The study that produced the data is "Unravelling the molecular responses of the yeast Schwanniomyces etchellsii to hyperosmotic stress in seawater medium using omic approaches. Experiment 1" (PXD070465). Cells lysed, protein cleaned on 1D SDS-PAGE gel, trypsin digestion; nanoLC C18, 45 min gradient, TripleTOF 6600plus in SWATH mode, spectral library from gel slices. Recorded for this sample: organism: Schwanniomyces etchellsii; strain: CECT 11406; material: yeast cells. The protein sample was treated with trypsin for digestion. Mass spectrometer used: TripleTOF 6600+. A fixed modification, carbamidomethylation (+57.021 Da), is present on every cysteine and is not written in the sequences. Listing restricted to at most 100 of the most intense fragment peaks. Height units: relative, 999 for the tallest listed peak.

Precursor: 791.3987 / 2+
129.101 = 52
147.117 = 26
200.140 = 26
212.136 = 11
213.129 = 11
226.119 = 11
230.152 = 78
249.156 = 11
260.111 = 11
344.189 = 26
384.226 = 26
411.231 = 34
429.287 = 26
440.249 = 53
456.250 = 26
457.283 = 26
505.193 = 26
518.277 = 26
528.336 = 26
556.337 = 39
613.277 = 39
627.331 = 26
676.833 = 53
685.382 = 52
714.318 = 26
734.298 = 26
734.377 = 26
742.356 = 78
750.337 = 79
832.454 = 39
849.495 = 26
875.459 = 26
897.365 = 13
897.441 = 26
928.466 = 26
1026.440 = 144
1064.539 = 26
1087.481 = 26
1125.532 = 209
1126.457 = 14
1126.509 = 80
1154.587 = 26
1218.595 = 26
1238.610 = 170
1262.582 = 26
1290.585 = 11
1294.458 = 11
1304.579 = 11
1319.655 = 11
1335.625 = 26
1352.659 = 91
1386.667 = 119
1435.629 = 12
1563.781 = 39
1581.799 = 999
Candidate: TKNIVEFHSDYTK
Match confidence: secure
Modified residues: none; Formula: C71H108N18O23; Calculated monoisotopic mass: 1580.7835 Da; Share of listed intensity explained: 69%; Bonds covered: 8 of 12; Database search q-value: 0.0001; Neutral mass: 1580.783 Da
Fragment ions: 129.101: y1-18 | 212.136: b2-18 | 230.152: b2 | 344.189: b3 | 411.231: y3 | 440.249: b4-17 | 457.283: b4 | 556.337: b5 | 613.277: y5 | 676.833: y11^2+ | 685.382: b6 | 750.337: y6 | 832.454: b7 | 1026.440: y8 | 1125.532: y9 | 1238.610: y10 | 1335.625: y11-17 | 1352.659: y11 | 1581.799: precursor